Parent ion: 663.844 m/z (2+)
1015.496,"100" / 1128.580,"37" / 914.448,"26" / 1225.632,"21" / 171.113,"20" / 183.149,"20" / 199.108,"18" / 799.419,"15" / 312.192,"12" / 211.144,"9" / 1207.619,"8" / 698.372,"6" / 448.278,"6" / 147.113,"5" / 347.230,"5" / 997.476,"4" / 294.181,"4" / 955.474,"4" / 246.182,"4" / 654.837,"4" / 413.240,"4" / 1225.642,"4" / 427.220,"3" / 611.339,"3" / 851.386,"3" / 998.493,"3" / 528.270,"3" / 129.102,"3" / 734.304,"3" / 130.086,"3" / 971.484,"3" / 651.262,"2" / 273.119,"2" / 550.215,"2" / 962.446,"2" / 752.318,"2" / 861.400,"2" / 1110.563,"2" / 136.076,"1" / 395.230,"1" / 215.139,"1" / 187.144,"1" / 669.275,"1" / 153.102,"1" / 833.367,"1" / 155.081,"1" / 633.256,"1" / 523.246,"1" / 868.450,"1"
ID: TPITDTSYTTVK [0.99]
Modifications: none
Intensity explained: 91%
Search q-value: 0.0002
Measured neutral mass: 1325.673 Da
Identified fragments: 129.102 y1-H2O; 130.086 y1-NH3; 136.076 immonium Y; 147.113 y1; 171.113 a2; 183.149 internal-PI-CO; 187.144 internal-IT-CO; 199.108 b2; 211.144 internal-PI; 215.139 internal-IT; 246.182 y2; 294.181 b3-H2O; 312.192 b3; 347.230 y3; 395.230 b4-H2O; 413.240 b4; 427.220 internal-PITD; 448.278 y4; 528.270 b5; 611.339 y5; 654.837 precursor-H2O²⁺; 698.372 y6; 799.419 y7; 861.400 b8-H2O; 914.448 y8; 962.446 b9-H2O; 997.476 y9-H2O; 1015.496 y9; 1110.563 y10-H2O; 1128.580 y10; 1207.619 y11-H2O; 1225.632 y11

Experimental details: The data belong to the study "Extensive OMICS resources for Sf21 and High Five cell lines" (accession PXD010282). Species in the dataset: Spodoptera frugiperda and Trichoplusia ni. The peptides come from proteins digested with trypsin. Fragment m/z values are singly charged equivalents where a charge could be assigned, and as recorded otherwise.